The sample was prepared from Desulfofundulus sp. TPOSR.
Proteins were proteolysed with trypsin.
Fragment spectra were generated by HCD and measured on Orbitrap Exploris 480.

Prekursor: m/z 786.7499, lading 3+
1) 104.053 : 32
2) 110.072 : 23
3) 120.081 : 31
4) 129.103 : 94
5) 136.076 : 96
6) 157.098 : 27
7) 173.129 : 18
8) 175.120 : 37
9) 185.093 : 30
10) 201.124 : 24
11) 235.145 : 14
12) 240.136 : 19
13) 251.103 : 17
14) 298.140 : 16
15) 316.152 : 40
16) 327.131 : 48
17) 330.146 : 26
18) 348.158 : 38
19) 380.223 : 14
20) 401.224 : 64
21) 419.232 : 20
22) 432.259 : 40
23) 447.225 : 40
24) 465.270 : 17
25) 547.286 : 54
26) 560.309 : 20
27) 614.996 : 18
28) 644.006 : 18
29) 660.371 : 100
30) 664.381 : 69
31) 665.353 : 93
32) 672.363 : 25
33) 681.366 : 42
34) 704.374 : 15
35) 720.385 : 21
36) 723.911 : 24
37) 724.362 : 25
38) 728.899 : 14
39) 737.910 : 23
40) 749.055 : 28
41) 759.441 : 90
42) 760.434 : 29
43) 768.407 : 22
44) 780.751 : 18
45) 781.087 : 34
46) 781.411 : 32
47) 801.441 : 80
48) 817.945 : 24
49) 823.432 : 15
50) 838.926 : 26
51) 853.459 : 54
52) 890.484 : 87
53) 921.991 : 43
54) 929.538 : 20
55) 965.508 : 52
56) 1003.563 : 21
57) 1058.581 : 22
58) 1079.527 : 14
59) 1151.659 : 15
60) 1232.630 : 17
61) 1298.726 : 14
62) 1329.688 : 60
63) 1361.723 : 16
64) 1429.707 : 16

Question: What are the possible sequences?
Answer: LSDISHAVQSYVEKHGFSVVR 0.99

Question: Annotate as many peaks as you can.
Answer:
  136.076 immonium Y
  801.441 y7
  664.381 y6
  401.224 y7^2+
  853.459 y15^2+
  965.508 y17^2+
  921.991 y16^2+
  316.152 b3
  175.120 y1
  781.087 precursor-H2O^3+ 13C
  120.081 immonium F
  749.055 y20^3+
  838.926 b15-H2O^2+
  724.362 b7
  201.124 b2
  817.945 y14^2+
  110.072 immonium H
  1058.581 y9
  768.407 y13^2+
  929.538 y8
  173.129 a2
  780.751 precursor-H2O^3+
  465.270 y8^2+
  298.140 b3-H2O
  1429.707 b13
  704.374 y12^2+
  823.432 b8